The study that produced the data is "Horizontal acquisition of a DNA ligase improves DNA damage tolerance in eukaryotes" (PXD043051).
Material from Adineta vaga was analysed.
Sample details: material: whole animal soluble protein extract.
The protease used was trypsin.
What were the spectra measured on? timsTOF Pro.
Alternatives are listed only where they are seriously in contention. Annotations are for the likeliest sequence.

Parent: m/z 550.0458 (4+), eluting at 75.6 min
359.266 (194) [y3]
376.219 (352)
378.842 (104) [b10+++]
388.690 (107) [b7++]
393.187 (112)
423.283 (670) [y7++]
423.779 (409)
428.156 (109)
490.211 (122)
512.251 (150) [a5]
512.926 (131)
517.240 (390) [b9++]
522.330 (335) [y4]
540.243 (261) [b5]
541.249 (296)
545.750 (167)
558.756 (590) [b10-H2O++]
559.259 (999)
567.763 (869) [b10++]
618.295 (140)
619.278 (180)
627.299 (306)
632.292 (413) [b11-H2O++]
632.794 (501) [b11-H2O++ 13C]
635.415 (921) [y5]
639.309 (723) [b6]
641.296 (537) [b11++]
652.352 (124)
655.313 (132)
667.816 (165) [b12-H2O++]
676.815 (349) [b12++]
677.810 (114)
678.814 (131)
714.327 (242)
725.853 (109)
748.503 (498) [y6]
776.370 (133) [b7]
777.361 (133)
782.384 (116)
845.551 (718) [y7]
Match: HDSSIVHQETFAPILYVLK
Confidence in the match: very high
Elemental formula: C102H157N25O29
Calculated monoisotopic mass: 2196.1579 Da
Error: -1.7 ppm
Intensity explained: 66%
Bonds covered: 11 of 18
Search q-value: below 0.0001
Measured neutral mass: 2196.154 Da